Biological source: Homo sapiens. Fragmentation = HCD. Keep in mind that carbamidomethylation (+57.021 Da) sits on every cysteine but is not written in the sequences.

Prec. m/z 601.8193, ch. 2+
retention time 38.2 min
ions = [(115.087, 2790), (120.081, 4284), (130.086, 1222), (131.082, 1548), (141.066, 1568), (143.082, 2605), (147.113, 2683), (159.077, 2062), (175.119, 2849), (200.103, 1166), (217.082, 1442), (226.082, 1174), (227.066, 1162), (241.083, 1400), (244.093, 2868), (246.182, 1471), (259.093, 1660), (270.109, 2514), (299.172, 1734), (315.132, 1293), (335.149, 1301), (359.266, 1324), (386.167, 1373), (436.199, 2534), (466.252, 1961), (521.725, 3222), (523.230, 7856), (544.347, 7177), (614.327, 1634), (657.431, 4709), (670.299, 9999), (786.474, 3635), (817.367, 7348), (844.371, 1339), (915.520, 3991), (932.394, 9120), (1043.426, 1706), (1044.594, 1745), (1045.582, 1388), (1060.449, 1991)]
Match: ASEEEIGQLVK - 0.99
PTMs: none | Theoretical neutral mass: 1201.6190 Da | Backbone bonds with an ion: 8 of 10 | Neutral mass: 1201.624 Da | Order not shown by the fragments: A1-S2, G7-Q8
Identified fragments: 130.086 -> y1-17 | 131.082 -> a2 | 141.066 -> b2-18 | 147.113 -> y1 | 159.077 -> b2 | 246.182 -> y2 | 270.109 -> b3-18 | 299.172 -> IGQ internal | 359.266 -> y3 | 544.347 -> y5 | 657.431 -> y6 | 786.474 -> y7 | 844.371 -> b8 | 915.520 -> y8